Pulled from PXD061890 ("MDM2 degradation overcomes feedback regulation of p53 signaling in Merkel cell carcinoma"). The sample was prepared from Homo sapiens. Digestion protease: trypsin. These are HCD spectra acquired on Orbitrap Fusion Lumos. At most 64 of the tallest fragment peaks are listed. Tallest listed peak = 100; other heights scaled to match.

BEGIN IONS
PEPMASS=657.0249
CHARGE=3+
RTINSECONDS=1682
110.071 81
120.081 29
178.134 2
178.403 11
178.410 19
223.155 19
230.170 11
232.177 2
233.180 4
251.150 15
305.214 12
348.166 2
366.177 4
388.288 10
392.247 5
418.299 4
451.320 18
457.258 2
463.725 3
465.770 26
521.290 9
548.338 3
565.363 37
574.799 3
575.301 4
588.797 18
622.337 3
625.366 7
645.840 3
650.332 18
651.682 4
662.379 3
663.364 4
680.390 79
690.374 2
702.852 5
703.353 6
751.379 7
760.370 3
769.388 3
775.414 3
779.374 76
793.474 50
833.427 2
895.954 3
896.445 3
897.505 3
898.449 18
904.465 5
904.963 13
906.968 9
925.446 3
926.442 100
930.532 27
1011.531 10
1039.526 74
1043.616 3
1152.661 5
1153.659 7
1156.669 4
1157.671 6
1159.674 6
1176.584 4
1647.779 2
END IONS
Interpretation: [+304.2071]-SEEEFIHIN[+0.9840]NK[+304.2071] (almost certain, 99%)
PTMs: a TMTpro tag on the N-terminus, deamidation on N9 and a TMTpro tag on K11
Elemental formula: C75[13C]14H139N17[15N]4O28
Theoretical neutral mass: 1968.0450 Da
Explained intensity: 82%
Backbone bonds with an ion: 10 of 10
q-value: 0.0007
From protein: Lysine--tRNA ligase (KARS1, Q15046)
Protein positions: 165-175
Annotation:
110.071 → immonium H
120.081 → immonium F
223.155 → IH-CO internal
251.150 → IH internal
305.214 → tag ion
366.177 → HIN[+0.9840] internal
392.247 → b1
451.320 → y1
457.258 → y5-NH3++
465.770 → y5++
521.290 → b2
548.338 → y2-NH3
565.363 → y2
588.797 → b7++
622.337 → a3
650.332 → b3
662.379 → y3-H2O
663.364 → y3-NH3
680.390 → y3
702.852 → b9++
703.353 → b9++ isotope
751.379 → a4
779.374 → b4
793.474 → y4
898.449 → a5
926.442 → b5
930.532 → y5
1011.531 → a6
1039.526 → b6
1043.616 → y6
1176.584 → b7